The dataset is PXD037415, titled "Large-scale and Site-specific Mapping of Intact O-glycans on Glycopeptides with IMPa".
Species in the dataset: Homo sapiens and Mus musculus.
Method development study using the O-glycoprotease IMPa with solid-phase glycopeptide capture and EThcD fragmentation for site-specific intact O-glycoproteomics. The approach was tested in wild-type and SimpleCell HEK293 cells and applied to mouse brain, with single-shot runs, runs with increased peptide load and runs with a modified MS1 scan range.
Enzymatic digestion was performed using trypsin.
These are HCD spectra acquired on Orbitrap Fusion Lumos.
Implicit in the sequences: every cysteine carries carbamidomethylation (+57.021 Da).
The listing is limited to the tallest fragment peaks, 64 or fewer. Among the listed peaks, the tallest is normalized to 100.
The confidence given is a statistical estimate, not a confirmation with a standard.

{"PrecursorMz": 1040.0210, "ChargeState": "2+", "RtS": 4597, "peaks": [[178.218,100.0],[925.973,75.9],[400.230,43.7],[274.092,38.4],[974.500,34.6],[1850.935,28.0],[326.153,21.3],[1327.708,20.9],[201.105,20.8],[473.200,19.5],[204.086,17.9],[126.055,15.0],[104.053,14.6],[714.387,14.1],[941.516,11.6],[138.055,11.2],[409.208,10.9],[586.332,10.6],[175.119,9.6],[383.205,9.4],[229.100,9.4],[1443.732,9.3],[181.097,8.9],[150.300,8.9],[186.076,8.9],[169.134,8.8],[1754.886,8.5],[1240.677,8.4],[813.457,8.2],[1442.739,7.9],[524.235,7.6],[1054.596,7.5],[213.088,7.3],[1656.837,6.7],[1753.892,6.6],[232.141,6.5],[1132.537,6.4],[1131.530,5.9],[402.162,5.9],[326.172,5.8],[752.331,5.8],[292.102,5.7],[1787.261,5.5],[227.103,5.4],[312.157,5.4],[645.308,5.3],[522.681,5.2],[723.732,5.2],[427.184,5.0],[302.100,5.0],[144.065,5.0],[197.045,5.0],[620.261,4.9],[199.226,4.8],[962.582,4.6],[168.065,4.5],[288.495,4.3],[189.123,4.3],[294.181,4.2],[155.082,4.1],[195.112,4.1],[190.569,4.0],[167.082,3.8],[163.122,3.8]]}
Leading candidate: MPPPVDDSWLQVQSVPAGR
Probability: 99%
Modified residues: none | Molecular formula: C92H143N25O28S | Calculated monoisotopic mass: 2078.0255 Da | Share of listed intensity explained: 55% | Backbone bonds with an ion: 15 of 18 | Neutral mass: 2078.027 Da | Order not shown by the fragments: V5-D6, S14-V15, P16-A17
Fragment ions:
m/z 925.97: y17++
m/z 400.23: y4
m/z 974.50: y18++
m/z 1850.94: y17
m/z 326.15: b3
m/z 1327.71: y12
m/z 201.11: a2
m/z 104.05: imm M
m/z 714.39: y7
m/z 941.52: y9
m/z 409.21: int PPVD
m/z 586.33: y6
m/z 175.12: y1
m/z 383.21: y4-NH3
m/z 229.10: b2
m/z 1443.73: y13 M+1
m/z 1754.89: y16 M+1
m/z 1240.68: y11
m/z 813.46: y8
m/z 1442.74: y13
m/z 524.24: int PPVDD
m/z 1054.60: y10
m/z 1656.84: y15
m/z 1753.89: y16
m/z 232.14: y2
m/z 752.33: b7
m/z 312.16: int PVD
m/z 427.18: int PVDD
m/z 294.18: int PPV
m/z 195.11: int PP